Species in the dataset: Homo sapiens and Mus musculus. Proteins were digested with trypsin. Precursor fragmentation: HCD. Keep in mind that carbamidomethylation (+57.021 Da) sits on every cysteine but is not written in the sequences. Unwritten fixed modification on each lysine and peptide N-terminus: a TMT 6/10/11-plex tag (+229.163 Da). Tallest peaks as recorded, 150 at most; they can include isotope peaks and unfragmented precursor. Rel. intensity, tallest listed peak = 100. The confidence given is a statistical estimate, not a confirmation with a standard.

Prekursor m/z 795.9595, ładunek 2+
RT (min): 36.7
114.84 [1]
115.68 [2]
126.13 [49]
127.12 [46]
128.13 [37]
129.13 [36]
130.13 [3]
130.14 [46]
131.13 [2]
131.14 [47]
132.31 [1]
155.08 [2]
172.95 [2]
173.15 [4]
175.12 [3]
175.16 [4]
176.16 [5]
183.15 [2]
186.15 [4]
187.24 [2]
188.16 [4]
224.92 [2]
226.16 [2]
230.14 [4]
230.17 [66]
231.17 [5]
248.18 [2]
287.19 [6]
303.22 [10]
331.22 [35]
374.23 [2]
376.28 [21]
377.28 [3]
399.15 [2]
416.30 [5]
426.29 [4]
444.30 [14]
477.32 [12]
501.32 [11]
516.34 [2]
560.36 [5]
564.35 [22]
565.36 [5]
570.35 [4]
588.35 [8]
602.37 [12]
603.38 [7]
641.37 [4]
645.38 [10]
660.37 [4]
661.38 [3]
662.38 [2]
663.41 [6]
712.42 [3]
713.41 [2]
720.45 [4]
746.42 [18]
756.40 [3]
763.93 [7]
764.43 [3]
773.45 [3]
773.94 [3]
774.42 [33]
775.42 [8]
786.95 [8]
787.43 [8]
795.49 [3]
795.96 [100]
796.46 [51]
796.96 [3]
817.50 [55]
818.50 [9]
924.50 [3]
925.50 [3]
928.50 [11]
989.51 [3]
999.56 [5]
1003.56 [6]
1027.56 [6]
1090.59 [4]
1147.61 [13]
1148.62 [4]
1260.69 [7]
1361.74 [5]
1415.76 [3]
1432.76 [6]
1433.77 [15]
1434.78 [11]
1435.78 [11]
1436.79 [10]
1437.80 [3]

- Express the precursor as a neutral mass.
  Neutral mass: 1589.904 Da; formula: (m/z − 1.00728) × 2.

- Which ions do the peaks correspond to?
  376.28 is y1; 477.32 is y2; 564.35 is y3; 720.45 is y5; 817.50 is y6; 1003.56 is y8; 1090.59 is y9; 1147.61 is y10; 1260.69 is y11; 331.22 is b1; 444.30 is b2; 501.32 is b3; 588.35 is b4; 645.38 is b5; 774.42 is b6; 928.50 is b8; 1027.56 is b9; 426.29 is b2-H2O; 570.35 is b4-H2O; 756.40 is b6-H2O; 303.22 is a1; 416.30 is a2; 560.36 is a4; 746.42 is a6; 999.56 is a9; 786.95 is p-H2O++; 795.96 is p++; 155.08 is int. PG; 230.17 is intact tag; 126.13 is reporter; 127.12 is reporter; 128.13 is reporter; 129.13 is reporter; 130.13 is reporter; 130.14 is reporter; 131.14 is reporter; 231.17 is intact tag iso1; 377.28 is y1 iso1; 565.36 is y3 iso1; 775.42 is b6 iso1; 796.46 is p++ iso1; 796.96 is p++ iso2; 818.50 is y6 iso1; 1148.62 is y10 iso1

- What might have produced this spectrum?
  TIGSGEPGVSTK
Confidence in the match: 99%

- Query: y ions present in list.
  y1, y2, y3, y5, y6, y8, y9, y10 and y11.

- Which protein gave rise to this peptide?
  RNA-binding protein 26 (Rbm26, Q6NZN0, Mus musculus), residues 498 to 509.

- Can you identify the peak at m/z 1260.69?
  The peak at m/z 1260.69 is assigned to y11, which represents the last 11 residues (IGSGEPGVSTK), charge 1+.

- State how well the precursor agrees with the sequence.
  Theoretical m/z 795.9588; mass error +0.9 ppm.